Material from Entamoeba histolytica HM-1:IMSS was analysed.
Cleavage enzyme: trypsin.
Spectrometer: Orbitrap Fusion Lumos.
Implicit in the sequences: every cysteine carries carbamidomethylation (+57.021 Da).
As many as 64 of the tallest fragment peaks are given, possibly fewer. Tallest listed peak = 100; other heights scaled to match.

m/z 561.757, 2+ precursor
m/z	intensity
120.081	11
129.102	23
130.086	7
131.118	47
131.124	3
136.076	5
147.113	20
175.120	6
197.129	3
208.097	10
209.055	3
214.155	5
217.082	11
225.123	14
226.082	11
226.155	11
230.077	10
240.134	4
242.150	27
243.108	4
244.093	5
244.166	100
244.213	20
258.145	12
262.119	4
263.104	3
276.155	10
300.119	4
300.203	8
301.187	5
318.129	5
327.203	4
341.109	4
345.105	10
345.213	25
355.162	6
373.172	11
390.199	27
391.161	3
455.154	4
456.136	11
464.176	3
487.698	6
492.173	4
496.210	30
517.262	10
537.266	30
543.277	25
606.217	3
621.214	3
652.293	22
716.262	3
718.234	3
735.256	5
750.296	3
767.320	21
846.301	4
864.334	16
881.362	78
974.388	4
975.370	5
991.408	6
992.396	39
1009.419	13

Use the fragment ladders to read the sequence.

The neutral mass calculated from the precursor m/z 561.757 and charge 2+ is 1121.499 Da.

y ions in order from the C-terminus, measured from water plus a proton (19.018):
y1 147.113: +128.095 = K
y2 276.155: +129.042 = E
y3 390.199: +114.044 = N
y4 537.266: +147.067 = F
y5 652.293: +115.027 = D
y6 767.320: +115.027 = D
y7 881.362: +114.042 = N
y8 1009.419: +128.057 = Q
Remainder from the last y ion to MH+: 113.09 = L/I

matched_peptide = IQNDDFNEK; calculated_mass = 1121.499 Da. Caveat: nothing in these steps tells L from I.

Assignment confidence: firm, 99%
Annotated peaks:
m/z 120.08: immonium F
m/z 129.10: y1-H2O
m/z 130.09: y1-NH3
m/z 147.11: y1
m/z 214.16: a2
m/z 225.12: b2-NH3
m/z 226.08: internal-NE-H2O
m/z 230.08: internal-ND
m/z 242.15: b2
m/z 243.11: internal-QN
m/z 244.09: internal-NE
m/z 258.15: y2-H2O
m/z 262.12: internal-FN
m/z 263.10: internal-DF
m/z 276.16: y2
m/z 345.11: internal-NDD
m/z 373.17: y3-NH3
m/z 390.20: y3
m/z 391.16: internal-FNE
m/z 492.17: internal-NDDF
m/z 496.21: y8-H2O++
m/z 537.27: y4
m/z 652.29: y5
m/z 750.30: y6-NH3
m/z 767.32: y6
m/z 864.33: y7-NH3
m/z 881.36: y7
m/z 991.41: y8-H2O
m/z 992.40: y8-NH3
m/z 1009.42: y8